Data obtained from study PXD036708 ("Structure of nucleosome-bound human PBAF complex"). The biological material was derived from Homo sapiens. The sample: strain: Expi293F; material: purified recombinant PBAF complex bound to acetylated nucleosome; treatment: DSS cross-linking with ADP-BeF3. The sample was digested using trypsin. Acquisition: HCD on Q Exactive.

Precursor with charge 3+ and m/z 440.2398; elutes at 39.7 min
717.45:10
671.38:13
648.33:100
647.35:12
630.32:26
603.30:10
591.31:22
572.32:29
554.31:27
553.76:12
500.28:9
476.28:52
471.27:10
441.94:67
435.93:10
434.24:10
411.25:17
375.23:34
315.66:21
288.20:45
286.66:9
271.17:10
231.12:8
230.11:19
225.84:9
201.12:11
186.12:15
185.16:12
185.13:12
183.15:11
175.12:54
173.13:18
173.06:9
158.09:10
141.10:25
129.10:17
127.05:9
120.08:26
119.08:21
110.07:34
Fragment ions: 648.33 is y6; 175.12 is y1; 476.28 is y4; 288.20 is y2; 375.23 is y3; 572.32 is b4; 554.31 is b4-H2O; 630.32 is y6-H2O; 591.31 is y5; 315.66 is y6-H2O++; 173.13 is int. VT-CO; 186.12 is b1; 671.38 is b5; 201.12 is int. VT; 471.27 is b3; 158.09 is y1-NH3; 434.24 is prec-H2O+++; 271.17 is y2-NH3; 173.06 is int. GD; 286.66 is b4++
Candidates, best first: {"(+57.02)-KWVTVGDTSLR": 0.80, "K(+57.02)WVTVGDTSLR": 0.10}
The fragments leave the site open.
Observed mass: 1317.698 Da